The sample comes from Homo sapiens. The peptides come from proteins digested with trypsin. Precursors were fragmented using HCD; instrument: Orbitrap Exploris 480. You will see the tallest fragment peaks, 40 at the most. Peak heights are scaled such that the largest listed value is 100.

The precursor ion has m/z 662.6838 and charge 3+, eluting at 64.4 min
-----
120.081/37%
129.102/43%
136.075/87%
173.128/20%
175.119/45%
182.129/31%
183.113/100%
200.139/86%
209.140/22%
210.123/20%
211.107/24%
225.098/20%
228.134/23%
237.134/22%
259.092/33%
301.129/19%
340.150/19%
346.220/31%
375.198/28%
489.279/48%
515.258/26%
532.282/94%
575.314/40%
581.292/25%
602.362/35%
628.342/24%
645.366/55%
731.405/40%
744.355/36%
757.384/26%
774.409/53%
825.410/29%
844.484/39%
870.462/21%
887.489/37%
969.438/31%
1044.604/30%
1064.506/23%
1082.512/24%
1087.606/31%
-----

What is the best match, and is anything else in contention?
QVEELYHSLLELGEK[+43.0058]R [good]

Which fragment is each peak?
175.119 [y1], 346.220 [y2], 532.282 [y4], 645.366 [y5], 774.409 [y6], 887.489 [y7], 1087.606 [y9], 228.134 [b2], 515.258 [y4-NH3], 628.342 [y5-NH3], 757.384 [y6-NH3], 870.462 [y7-NH3], 210.123 [b2-H2O], 211.107 [b2-NH3], 340.150 [b3-NH3], 581.292 [b5-H2O], 744.355 [b6-H2O], 969.438 [b8-NH3], 1082.512 [b9-NH3], 200.139 [a2], 225.098 [internal HS], 259.092 [internal EE], 301.129 [internal YH], 136.075 [immonium Y]

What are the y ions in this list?
y1, y2, y4, y5, y6, y7 and y9.

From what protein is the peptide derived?
Spectrin alpha chain, non-erythrocytic 1 (SPTAN1, Q13813), residues 1068 to 1083.

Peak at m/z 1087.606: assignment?
m/z 1087.606 = y9; the last 9 residues (SLLELGEKR), charge 1+.